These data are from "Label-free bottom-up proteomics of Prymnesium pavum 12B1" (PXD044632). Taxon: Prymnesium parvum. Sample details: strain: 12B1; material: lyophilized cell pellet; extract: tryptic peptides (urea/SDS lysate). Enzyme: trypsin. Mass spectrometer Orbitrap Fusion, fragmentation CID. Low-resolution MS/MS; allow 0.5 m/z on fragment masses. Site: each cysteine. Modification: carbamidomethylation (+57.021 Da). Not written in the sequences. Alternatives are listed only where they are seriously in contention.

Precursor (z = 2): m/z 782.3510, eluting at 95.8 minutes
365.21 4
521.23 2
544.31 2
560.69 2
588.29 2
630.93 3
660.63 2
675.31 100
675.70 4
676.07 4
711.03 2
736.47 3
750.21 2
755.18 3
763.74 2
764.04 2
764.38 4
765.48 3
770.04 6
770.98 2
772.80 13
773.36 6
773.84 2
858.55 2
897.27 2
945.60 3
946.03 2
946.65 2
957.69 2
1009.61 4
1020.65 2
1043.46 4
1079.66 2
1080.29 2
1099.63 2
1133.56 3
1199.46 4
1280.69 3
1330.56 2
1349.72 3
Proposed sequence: DVPGDADEMLGVMSK
Assignment confidence: near certain
Also possible: -
PTMs: none
Elemental formula: C64H106N16O25S2
Calculated monoisotopic mass: 1562.6956 Da
Precursor error: -5.2 ppm
Share of listed intensity explained: 58%
Backbone bonds with an ion: 4 of 14
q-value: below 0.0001
Species: Prymnesium parvum
Neutral mass: 1562.687 Da
Order not shown by the fragments: D1-V2, P3-A6, D7-L10, G11-V12, M13-K15
Interpreted peaks: 675.31 -> y13 2+; 773.36 -> prec-H2O 2+; 1199.46 -> b12; 365.21 -> y3; 1043.46 -> b10; 1009.61 -> y9; 1349.72 -> y13